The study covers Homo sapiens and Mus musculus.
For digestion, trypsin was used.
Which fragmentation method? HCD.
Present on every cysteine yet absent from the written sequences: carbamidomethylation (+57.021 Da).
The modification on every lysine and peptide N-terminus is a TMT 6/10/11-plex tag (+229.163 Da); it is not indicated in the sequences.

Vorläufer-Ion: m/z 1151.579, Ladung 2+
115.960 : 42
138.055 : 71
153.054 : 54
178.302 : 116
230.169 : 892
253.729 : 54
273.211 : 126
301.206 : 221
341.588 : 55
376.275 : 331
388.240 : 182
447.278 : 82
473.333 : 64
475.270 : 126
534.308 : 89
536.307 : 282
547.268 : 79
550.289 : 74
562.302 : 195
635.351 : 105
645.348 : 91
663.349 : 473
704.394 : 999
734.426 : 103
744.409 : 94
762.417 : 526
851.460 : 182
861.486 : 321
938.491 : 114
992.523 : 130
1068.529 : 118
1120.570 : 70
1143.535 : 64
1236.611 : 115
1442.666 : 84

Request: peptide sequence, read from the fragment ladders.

In neutral form, the 2+ precursor at m/z 1151.579 has a mass of 2301.143 Da.

Reading the y ions from the C-terminus, with water plus a proton (19.018) as the start:
y1 376.275: +357.257 = K(+229.16)
y2 536.307: +160.032 = C(+57.02)
y4 704.394: +168.087 = a gap consistent with A + P
y5 851.460: +147.066 = F
y6 938.491: +87.031 = S
MH+ - last y ion: 1363.66 = a gap, not read here

b-ion ladder, read starting at the N-terminus, from a single proton (1.007):
b1 301.206: +300.199 = A with the terminal +229.16
b2 388.240: +87.034 = S
b3 475.270: +87.030 = S
b4 562.302: +87.032 = S
b5 663.349: +101.047 = T
b6 762.417: +99.068 = V
b7 861.486: +99.069 = V
b8 992.523: +131.037 = M

Given the precursor mass, the b ion at 992.523 and the y ion at 938.491 break bonds that are 372.14 apart: tentatively W + W

These singly charged ions give only part of the sequence: ASSSTVVM[gap 372.14]SF[gap 168.087]CK.

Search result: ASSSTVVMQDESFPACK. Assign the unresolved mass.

372.14 Da is QDE, whose residues add up to 372.128.
168.087 Da is PA, whose residues add up to 168.090.
Total: 2301.139 Da calculated, 2301.143 Da from the precursor.

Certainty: 99%
Ions assigned: intact tag 230.17, a1+ 273.21, b1+ 301.21, y1+ 376.28, b2+ 388.24, a3+ 447.28, b3+ 475.27, a4+ 534.31, y2+ 536.31, b4+ 562.30, a5+ 635.35, b5+ 663.35, y4+ 704.39, a6+ 734.43, b6-H2O+ 744.41, b6+ 762.42, y5+ 851.46, b7+ 861.49, y6+ 938.49, b8+ 992.52